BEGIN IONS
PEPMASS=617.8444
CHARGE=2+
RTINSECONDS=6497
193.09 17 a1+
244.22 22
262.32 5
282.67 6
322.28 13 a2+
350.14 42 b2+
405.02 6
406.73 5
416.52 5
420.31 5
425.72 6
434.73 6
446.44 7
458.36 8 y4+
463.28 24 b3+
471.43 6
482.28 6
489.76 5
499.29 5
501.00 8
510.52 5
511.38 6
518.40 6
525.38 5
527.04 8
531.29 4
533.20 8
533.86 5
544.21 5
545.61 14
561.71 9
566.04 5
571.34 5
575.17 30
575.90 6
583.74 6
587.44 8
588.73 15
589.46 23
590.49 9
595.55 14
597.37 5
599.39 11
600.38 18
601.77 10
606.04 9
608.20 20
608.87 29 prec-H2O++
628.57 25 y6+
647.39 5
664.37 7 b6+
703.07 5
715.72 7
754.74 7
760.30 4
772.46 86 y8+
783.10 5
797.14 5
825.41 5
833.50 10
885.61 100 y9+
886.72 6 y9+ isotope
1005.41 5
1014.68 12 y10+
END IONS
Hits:
1) [+57.0215]-YELGSGLAVLR [75%]
2) YE[+57.0215]LGSGLAVLR [10%]
The peaks do not settle the modification site.

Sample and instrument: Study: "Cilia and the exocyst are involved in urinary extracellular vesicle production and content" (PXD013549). Organism: Canis lupus familiaris. enzyme=trypsin. Note that the instrument was LTQ Orbitrap Elite. Fragment tolerance: 0.5 m/z.